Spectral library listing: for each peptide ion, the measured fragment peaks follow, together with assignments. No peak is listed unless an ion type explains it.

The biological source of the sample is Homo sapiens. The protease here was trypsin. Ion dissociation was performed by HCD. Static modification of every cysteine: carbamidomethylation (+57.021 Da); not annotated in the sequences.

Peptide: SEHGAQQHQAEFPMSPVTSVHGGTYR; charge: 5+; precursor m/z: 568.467
[110.0719, 27] = imm(H)
[120.0814, 40] = imm(F)
[157.0978, 9] = internal SP-CO
[169.1341, 40] = internal PV-CO
[175.1190, 10] = y(1)+
[185.0926, 11] = internal SP
[197.1290, 27] = internal PV
[201.1062, 10] = internal PM-CO
[216.0988, 5] = internal GGT
[219.0798, 5] = internal MS
[229.1011, 13] = internal PM
[266.1504, 4] = internal SPV-H2O
[284.1617, 4] = internal SPV
[298.1244, 15] = internal PMS-H2O
[298.1761, 14] = internal PVT
[316.1340, 23] = internal PMS
[336.1309, 9] = b(3)-H2O+
[345.6710, 9] = y(6)++
[354.1418, 13] = b(3)+
[385.2083, 12] = internal SPVT
[391.8720, 4] = y(11)+++
[484.2772, 9] = internal PVTSV
[489.2446, 23] = y(9)++
[496.2542, 12] = y(4)+
[538.7820, 19] = y(10)++
[553.2746, 79] = y(5)+
[587.3059, 75] = y(11)++
[602.2563, 39] = b(11)++
[630.8223, 40] = y(12)++
[667.2894, 4] = b(12)-NH3++
[675.7964, 100] = b(12)++
[687.3320, 4] = y(13)-H2O++
[690.3334, 71] = y(6)+
[724.3284, 10] = b(13)++
[789.4026, 13] = y(7)+
[789.8423, 18] = b(14)++
[876.4346, 18] = y(8)+
[977.4810, 36] = y(9)+
[1350.5991, 7] = b(12)+
Match confidence: 99%

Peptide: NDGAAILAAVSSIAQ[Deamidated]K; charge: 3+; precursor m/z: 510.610
[129.1019, 43] = y(1)-H2O+
[130.0859, 17] = y(1)-NH3+
[147.1123, 33] = y(1)+
[230.0764, 17] = b(2)+
[258.1427, 12] = y(2)-H2O+
[341.1068, 7] = b(4)-NH3+
[347.1910, 27] = y(3)+
[358.1337, 14] = b(4)+
[412.1432, 23] = b(5)-NH3+
[429.1711, 29] = b(5)+
[460.2736, 7] = y(4)+
[514.2623, 6] = a(6)+
[525.2272, 21] = b(6)-NH3+
[542.2492, 35] = b(6)+
[547.3040, 24] = y(5)+
[634.3377, 100] = y(6)+
[638.3122, 12] = b(7)-NH3+
[709.3541, 8] = b(8)-NH3+
[733.4020, 43] = y(7)+
[804.4432, 40] = y(8)+
[875.4778, 32] = y(9)+
Match confidence: 99%

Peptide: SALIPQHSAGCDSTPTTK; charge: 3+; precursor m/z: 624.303
[129.0660, 7] = internal AG
[129.1025, 30] = y(1)-H2O+
[130.0868, 13] = y(1)-NH3+
[131.0817, 42] = a(2)+
[147.1131, 20] = y(1)+
[159.0767, 51] = b(2)+
[198.1232, 7] = internal PQ-CO
[199.1079, 6] = internal TP
[216.0982, 12] = internal SAG
[225.0985, 11] = internal HS
[226.1193, 22] = internal PQ
[230.1499, 6] = y(2)-H2O+
[248.1609, 18] = y(2)+
[272.1607, 100] = b(3)+
[363.1800, 17] = internal PQH
[387.1872, 14] = internal STPT
[428.2545, 7] = y(4)-H2O+
[446.2615, 46] = y(4)+
[521.2501, 5] = internal PQHSA
[634.3412, 18] = y(6)+
[743.8318, 19] = y(14)++
[749.3642, 9] = y(7)+
[966.4179, 16] = y(9)+
[1124.4894, 32] = y(11)+
[1261.5525, 18] = y(12)+
Match confidence: 99%

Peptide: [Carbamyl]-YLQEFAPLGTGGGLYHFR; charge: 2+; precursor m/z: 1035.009
[120.0805, 21] = imm(F)
[136.0751, 17] = imm(Y)
[175.1183, 14] = y(1)+
[179.0808, 11] = a(1)+
[207.0754, 22] = b(1)+
[230.1117, 5] = internal QE-CO
[242.1489, 17] = internal LQ
[249.1592, 3] = internal LY-CO
[258.1070, 24] = internal QE
[277.1532, 5] = internal LY
[320.1591, 21] = b(2)+
[322.1855, 7] = y(2)+
[371.1904, 20] = internal LQE
[405.1719, 6] = internal QEF
[448.2159, 14] = b(3)+
[459.2451, 9] = y(3)+
[560.2378, 3] = b(4)-NH3+
[577.2590, 37] = b(4)+
[637.8319, 9] = y(12)++
[673.3458, 3] = y(13)++
[724.3281, 7] = b(5)+
[906.4587, 9] = y(8)+
[1007.5026, 7] = y(9)+
[1064.5240, 21] = y(10)+
[1177.6038, 8] = y(11)+
[1274.6567, 100] = y(12)+
[1345.6948, 26] = y(13)+
[1492.7661, 17] = y(14)+
[1493.7567, 18] = y(14)+ isotope
Match confidence: 99%

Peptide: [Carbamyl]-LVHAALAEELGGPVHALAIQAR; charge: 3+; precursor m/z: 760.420
[129.1018, 38] = a(1)+
[157.0965, 38] = b(1)+
[157.1326, 17] = internal AL-CO
[175.1182, 46] = y(1)+
[185.1277, 28] = internal AL
[209.1023, 52] = internal HA
[237.1343, 18] = internal VH
[256.1646, 15] = b(2)+
[280.1386, 14] = internal HAA
[365.2267, 14] = a(3)+
[374.2101, 21] = y(3)+
[393.2212, 82] = b(3)+
[440.2605, 46] = y(8)++
[464.2580, 51] = b(4)+
[487.2979, 24] = y(4)+
[535.2964, 52] = b(5)+
[558.3329, 52] = y(5)+
[566.8321, 28] = y(11)++
[595.3428, 30] = y(12)++
[648.3790, 25] = b(6)+
[651.8835, 26] = y(13)++
[652.3842, 27] = y(13)++ isotope
[671.4171, 62] = y(6)+
[675.3694, 96] = y(20)+++
[716.3995, 17] = y(14)++
[742.4540, 100] = y(7)+
[816.4412, 62] = y(16)++
[848.4635, 24] = b(8)+
[872.9843, 35] = y(17)++
[879.5160, 70] = y(8)+
[908.5021, 68] = y(18)++
[944.0242, 73] = y(19)++
[977.4998, 24] = b(9)+
[1012.5500, 26] = y(20)++
[1075.6349, 29] = y(10)+
[1132.6586, 32] = y(11)+
[1189.6733, 76] = y(12)+
[1302.7612, 25] = y(13)+
Match confidence: 99%

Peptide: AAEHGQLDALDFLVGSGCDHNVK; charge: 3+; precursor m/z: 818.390
[110.0716, 17] = imm(H)
[120.0810, 88] = imm(F)
[129.1024, 15] = y(1)-H2O+
[130.0865, 7] = y(1)-NH3+
[147.1128, 14] = y(1)+
[229.1190, 12] = internal LD
[233.1646, 7] = internal FL-CO
[235.1077, 10] = internal DF-CO
[252.1088, 6] = internal HN
[261.1590, 6] = internal FL
[263.1023, 7] = internal DF
[267.1084, 7] = internal EH
[300.1552, 11] = internal LDA
[360.2234, 11] = y(3)+
[376.1848, 8] = internal LDF
[409.1823, 12] = b(4)+
[415.1813, 8] = y(7)++
[447.2090, 17] = b(9)++
[466.2047, 6] = b(5)+
[497.2820, 26] = y(4)+
[503.7527, 9] = b(10)++
[561.2651, 62] = b(11)++
[594.2637, 16] = b(6)+
[612.3036, 12] = y(5)+
[634.7984, 22] = b(12)++
[691.3401, 6] = b(13)++
[707.3460, 21] = b(7)+
[822.3730, 31] = b(8)+
[893.4102, 42] = b(9)+
[955.3969, 12] = y(9)-H2O+
[1006.4965, 22] = b(10)+
[1054.4785, 9] = y(10)-H2O+
[1121.5221, 100] = b(11)+
[1240.5996, 8] = a(12)+
[1268.5909, 63] = b(12)+
[1381.6709, 18] = b(13)+
Match confidence: 99%